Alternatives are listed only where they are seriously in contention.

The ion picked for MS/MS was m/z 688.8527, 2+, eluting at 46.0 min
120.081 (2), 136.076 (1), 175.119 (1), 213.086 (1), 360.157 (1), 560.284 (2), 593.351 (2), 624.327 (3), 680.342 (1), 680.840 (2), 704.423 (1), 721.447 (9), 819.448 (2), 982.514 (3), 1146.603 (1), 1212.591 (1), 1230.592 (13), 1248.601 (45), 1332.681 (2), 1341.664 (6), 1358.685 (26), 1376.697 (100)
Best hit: ETFYDVYRRK, probability 90%
Modifications: none
Error: +1.7 ppm
Share of listed intensity explained: 62%
Bonds covered: 4 of 9
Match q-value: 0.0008
Source protein: Ubiquinol-cytochrome c reductase complex assembly factor 5 (UQCC5, Q8WVI0)
Protein's organism: Homo sapiens
Measured neutral mass: 1375.691 Da
Order taken from the database: F3-D5, V6-R9
Ions assigned: 721.447 [y5] | 1146.603 [y8] | 624.327 [y9(2+)] | 1230.592 [b9] | 704.423 [y5-NH3] | 819.448 [y6-NH3] | 982.514 [y7-NH3] | 213.086 [b2-H2O] | 360.157 [b3-H2O] | 1212.591 [b9-H2O] | 680.342 [prec-NH3(2+)] | 1376.697 [prec] | 120.081 [imm(F)] | 136.076 [imm(Y)]

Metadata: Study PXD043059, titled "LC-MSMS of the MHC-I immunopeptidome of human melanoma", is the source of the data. The sample analysed here came from Homo sapiens. Recorded for this sample: extract: MHC class I immunoprecipitated peptides. Digestion enzyme: none used. Acquisition was done on orbitrap.